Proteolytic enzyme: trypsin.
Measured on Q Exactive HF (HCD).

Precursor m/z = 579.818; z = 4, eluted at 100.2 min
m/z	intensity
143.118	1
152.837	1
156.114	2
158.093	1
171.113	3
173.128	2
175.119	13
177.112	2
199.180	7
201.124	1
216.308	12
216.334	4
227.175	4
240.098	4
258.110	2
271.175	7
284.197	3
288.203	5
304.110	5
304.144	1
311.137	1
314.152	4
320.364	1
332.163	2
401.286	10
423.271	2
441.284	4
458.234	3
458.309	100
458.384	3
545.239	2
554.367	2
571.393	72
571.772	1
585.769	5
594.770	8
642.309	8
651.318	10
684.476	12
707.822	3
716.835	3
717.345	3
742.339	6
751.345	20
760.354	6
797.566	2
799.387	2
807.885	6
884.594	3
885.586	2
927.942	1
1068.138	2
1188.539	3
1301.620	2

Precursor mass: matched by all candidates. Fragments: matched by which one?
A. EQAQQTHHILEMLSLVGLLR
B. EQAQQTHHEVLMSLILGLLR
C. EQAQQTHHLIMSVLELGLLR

EQAQQTHHEVLMSLILGLLR, labeled B.

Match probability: 99%
Peak identities: 458.31: y4; 571.39: y5; 751.35: b13-H2O^2; 175.12: y1; 684.48: y6; 401.29: y3; 651.32: b11^2; 594.77: b10^2; 642.31: b11-H2O^2; 199.18: int. LI-CO; 271.18: y2-NH3; 760.35: b13^2; 807.89: b14-H2O^2; 288.20: y2; 585.77: b10-H2O^2; 240.10: b2-H2O; 227.18: int. LI; 314.15: int. LMS-H2O; 441.28: y4-NH3; 171.11: int. LG; 716.84: b12^2; 284.20: int. ILG; 1188.54: b10; 884.59: y8; 258.11: b2; 797.57: y7; 1301.62: b11; 332.16: int. LMS; 545.24: b9^2; 173.13: int. SL-CO; 554.37: y5-NH3; 143.12: int. LG-CO; 311.14: b3-H2O; 158.09: y1-NH3; 201.12: int. SL